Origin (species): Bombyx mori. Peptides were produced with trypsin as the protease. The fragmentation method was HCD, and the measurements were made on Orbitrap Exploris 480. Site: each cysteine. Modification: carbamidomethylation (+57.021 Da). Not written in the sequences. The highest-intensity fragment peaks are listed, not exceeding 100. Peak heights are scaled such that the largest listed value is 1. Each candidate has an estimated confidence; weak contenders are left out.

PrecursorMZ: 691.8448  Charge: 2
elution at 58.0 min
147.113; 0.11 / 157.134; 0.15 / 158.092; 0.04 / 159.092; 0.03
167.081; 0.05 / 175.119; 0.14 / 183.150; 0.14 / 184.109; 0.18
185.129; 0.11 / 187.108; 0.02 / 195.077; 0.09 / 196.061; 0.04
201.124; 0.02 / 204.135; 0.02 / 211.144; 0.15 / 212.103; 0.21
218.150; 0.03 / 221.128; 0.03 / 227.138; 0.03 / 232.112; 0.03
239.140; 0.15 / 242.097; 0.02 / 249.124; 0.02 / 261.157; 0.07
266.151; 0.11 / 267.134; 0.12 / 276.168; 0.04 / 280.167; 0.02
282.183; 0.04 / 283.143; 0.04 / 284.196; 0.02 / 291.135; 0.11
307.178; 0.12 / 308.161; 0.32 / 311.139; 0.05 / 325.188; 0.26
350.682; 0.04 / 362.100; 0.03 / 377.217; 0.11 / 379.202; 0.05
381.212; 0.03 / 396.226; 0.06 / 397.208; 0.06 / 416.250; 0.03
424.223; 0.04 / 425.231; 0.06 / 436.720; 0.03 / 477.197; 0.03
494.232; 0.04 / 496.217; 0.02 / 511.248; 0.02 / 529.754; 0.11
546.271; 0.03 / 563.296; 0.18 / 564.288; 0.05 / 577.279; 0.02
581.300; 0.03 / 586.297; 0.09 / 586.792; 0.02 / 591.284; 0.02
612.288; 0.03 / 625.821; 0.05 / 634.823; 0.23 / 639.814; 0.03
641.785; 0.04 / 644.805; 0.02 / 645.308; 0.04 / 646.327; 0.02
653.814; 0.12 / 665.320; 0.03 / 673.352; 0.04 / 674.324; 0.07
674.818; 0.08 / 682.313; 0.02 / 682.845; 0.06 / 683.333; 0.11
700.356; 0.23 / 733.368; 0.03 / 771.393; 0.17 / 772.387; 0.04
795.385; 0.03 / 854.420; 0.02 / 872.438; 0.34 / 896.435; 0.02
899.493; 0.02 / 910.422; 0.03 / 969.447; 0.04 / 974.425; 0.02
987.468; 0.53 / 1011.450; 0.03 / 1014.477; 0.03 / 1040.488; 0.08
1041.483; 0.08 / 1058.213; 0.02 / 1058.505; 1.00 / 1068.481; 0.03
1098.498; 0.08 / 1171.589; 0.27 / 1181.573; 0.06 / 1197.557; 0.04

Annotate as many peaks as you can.
ion	m/z
internal LA-CO	157.134
y1-NH3	158.092
imm(W)	159.092
y1	175.119
internal PL-CO	183.150
a2	184.109
internal LA	185.129
b2-NH3	195.077
internal PL	211.144
b2	212.103
y2	276.168
internal PLA	282.183
b3-H2O	307.178
b3-NH3	308.161
b3	325.188
y3	377.217
b4-NH3	379.202
b4	396.226
internal PLAD	397.208
y7^2	436.720
y8^2	494.232
b5	511.248
y9^2	529.754
y4-NH3	546.271
y4	563.296
y10^2	586.297
y11-H2O^2	625.821
y11^2	634.823
b7-H2O	665.320
precursor-H2O^2	682.845
b7	683.333
y5	700.356
y6	771.393
y7-H2O	854.420
y7	872.438
y8-H2O	969.447
y8	987.468
y9-H2O	1040.488
y9-NH3	1041.483
y9	1058.505
y10	1171.589

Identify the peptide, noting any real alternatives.
1. NPLADTAHWTTR: high

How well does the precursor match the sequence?
Using the theoretical m/z of 691.8442, one obtains an error of +0.9 ppm.

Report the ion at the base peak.
m/z 1058.505 is identified as y9, representing the last 9 residues (ADTAHWTTR), charge 1+.

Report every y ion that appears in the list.
y1, y2, y3, y4, y5, y6, y7, y8, y9, y10 and y11.

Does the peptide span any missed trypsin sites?
The peptide contains none.